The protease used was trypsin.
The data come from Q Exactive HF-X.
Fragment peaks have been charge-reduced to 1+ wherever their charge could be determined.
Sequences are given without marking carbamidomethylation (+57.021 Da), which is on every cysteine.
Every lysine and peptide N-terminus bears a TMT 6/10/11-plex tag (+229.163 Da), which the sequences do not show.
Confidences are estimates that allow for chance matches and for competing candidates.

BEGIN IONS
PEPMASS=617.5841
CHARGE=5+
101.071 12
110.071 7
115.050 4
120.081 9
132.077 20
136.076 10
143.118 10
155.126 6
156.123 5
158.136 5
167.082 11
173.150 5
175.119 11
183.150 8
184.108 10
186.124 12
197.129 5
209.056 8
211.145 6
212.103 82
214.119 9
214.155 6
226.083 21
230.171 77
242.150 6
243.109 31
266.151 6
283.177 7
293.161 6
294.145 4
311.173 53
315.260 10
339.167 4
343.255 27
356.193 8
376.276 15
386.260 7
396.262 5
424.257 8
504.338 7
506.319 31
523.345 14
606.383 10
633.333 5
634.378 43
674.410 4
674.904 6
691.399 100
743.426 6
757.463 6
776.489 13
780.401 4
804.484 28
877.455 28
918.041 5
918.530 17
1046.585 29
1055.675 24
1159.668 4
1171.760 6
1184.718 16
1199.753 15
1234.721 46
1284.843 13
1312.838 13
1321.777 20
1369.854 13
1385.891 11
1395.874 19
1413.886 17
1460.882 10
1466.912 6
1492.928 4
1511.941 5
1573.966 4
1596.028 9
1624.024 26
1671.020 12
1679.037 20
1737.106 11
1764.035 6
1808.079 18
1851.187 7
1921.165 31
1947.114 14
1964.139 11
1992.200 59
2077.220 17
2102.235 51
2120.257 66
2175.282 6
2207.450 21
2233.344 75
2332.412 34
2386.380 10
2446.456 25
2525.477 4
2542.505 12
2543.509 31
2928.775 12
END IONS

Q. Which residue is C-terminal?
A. Arginine (R).

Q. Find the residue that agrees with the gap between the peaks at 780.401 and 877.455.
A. Gap: 97.054 | Match: proline (P) | Residue mass: 97.053

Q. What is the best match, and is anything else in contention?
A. REVEVKLTPLILKPFGNSISR (high, 99%)

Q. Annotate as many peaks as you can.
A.
m/z 175.12: y1+
m/z 633.33: y6+
m/z 780.40: y7+
m/z 877.46: y8+
m/z 1234.72: y9+
m/z 1460.88: y11+
m/z 1573.97: y12+
m/z 1671.02: y13+
m/z 743.43: b4+
m/z 1199.75: b6+
m/z 1312.84: b7+
m/z 1413.89: b8+
m/z 1624.02: b10+
m/z 1737.11: b11+
m/z 2207.45: b13+
m/z 1395.87: b8-H2O+
m/z 1492.93: b9-H2O+
m/z 1171.76: a6+
m/z 1284.84: a7+
m/z 1385.89: a8+
m/z 1596.03: a10+
m/z 120.08: immonium F
m/z 230.17: tag ion

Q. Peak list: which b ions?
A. b4, b6, b7, b8, b10, b11 and b13.

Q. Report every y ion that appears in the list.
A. y1, y6, y7, y8, y9, y11, y12 and y13.

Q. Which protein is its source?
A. Delta(14)-sterol reductase LBR (LBR, Q14739), residues 111 to 131.